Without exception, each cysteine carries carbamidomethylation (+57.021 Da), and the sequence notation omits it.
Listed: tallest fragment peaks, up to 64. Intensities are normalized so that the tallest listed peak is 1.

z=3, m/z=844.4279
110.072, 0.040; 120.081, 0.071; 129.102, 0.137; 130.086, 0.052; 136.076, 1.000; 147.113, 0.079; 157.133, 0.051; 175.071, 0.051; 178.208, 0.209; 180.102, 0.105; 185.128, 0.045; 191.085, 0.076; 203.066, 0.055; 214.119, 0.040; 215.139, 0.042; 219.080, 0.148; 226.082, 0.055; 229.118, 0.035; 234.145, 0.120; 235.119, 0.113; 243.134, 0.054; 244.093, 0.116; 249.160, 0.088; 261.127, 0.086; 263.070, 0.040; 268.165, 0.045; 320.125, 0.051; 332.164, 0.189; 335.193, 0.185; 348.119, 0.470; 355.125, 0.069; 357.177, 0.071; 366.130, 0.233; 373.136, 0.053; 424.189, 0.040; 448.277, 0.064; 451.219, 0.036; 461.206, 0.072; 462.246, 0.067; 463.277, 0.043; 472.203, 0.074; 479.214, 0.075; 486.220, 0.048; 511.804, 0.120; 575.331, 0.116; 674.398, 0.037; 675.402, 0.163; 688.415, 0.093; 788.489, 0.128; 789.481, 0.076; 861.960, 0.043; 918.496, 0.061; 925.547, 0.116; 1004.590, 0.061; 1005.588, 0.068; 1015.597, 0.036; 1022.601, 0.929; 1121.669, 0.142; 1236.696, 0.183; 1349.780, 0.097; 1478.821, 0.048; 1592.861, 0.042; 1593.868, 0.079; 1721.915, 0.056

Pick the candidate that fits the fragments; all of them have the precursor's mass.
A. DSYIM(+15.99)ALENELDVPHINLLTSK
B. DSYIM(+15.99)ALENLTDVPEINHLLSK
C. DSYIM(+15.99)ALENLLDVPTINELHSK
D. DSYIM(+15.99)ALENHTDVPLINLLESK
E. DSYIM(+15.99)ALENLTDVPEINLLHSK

Final answer: A, DSYIM(+15.99)ALENELDVPHINLLTSK. Matches (b and y ions) = 19 for A, 9 for B, 8 for C, 8 for D and 9 for E.

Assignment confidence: 99%
Peak identities:
110.072: immonium H
129.102: y1-H2O+
130.086: y1-NH3+
136.076: immonium Y
147.113: y1+
157.133: int(AL-CO)
175.071: a2+
185.128: int(AL)
191.085: int(M(+15.99)A-CO)
203.066: b2+
215.139: int(LT)
219.080: int(M(+15.99)A)
226.082: int(EN-H2O)
229.118: int(LD)
234.145: y2+
235.119: int(PH)
243.134: int(LE)
244.093: int(EN)
261.127: int(IM(+15.99))
332.164: int(IM(+15.99)A)
335.193: y3+
348.119: b3-H2O+
355.125: int(ENE-H2O)
357.177: int(LEN)
366.130: b3+
373.136: int(ENE)
424.189: int(YIM(+15.99))
448.277: y4+
451.219: a4+
461.206: b4-H2O+
462.246: int(PHIN)
463.277: y8++
472.203: int(NELD)
479.214: b4+
486.220: int(LENE)
511.804: y9++
575.331: int(PHINL)
675.402: y6+
688.415: int(PHINLL)
788.489: y7+
789.481: y7+ isotope
925.547: y8+
1004.590: y9-H2O+
1005.588: y9-H2O+ isotope
1022.601: y9+
1121.669: y10+
1236.696: y11+
1349.780: y12+
1478.821: y13+
1592.861: y14+
1593.868: y14+ isotope
1721.915: y15+